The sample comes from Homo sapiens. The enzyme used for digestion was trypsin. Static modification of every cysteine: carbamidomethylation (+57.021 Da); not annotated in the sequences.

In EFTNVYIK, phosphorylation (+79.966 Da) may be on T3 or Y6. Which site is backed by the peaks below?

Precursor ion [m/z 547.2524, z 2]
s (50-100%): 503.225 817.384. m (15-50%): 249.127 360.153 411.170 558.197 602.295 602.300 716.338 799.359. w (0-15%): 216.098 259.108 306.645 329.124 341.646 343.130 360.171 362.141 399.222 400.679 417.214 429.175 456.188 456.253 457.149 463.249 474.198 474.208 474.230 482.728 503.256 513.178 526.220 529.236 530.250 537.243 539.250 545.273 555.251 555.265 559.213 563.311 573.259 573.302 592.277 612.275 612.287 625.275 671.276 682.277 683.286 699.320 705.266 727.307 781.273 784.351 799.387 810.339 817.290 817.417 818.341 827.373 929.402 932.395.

A fit to y3 at 503.225, y4 at 602.295 and y5 at 716.338 is obtained with Y6 and not with T3. The peptide is EFTNVY[+79.9663]IK; the site is Y6.

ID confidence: 0.99
Annotated peaks:
216.098	int. TN
249.127	a2
259.108	b2-H2O
360.153	b3-H2O
400.679	y6-NH3^2
456.188	int. VY[+79.9663]I
457.149	int. NVY[+79.9663]
474.198	b4-H2O
482.728	y7^2
503.225	y3
558.197	int. TNVY[+79.9663]
573.259	b5-H2O
602.295	y4
716.338	y5
817.384	y6